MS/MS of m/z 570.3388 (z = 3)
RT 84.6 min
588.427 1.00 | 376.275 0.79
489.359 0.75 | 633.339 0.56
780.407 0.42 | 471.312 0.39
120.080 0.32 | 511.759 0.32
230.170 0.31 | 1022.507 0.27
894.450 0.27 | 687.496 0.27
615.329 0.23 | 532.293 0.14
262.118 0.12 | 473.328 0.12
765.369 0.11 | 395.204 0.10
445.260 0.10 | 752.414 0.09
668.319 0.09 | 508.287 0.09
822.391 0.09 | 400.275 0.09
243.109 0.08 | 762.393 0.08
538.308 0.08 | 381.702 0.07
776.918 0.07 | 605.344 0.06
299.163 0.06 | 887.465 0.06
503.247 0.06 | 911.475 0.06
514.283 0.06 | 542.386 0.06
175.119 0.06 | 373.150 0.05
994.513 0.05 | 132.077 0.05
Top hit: (tmt)-TNSTFNQVVLK(tmt)
Certainty: almost certain
Modified residues: a TMT 6/10/11-plex tag on the N-terminus and a TMT 6/10/11-plex tag on K11
Theoretical neutral mass: 1707.9925 Da
Precursor mass error: +1.2 ppm
Share of listed intensity explained: 74%
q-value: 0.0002
Precursor neutral mass: 1707.995 Da
Ion assignments:
376.275 y1
489.359 y2
588.427 y3
687.496 y4
445.260 b2
532.293 b3
633.339 b4
780.407 b5
894.450 b6
1022.507 b7
514.283 b3-18
615.329 b4-18
762.393 b5-18
605.344 a4
752.414 a5
994.513 a7
243.109 int. NQ
262.118 int. FN
120.080 F immonium
230.170 tag ion

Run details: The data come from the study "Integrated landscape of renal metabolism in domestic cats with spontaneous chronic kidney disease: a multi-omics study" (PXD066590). The specimen is from Felis catus. Sample conditions: material: kidney medulla. Peptides were generated by digestion with trypsin. Run on Orbitrap Fusion Lumos.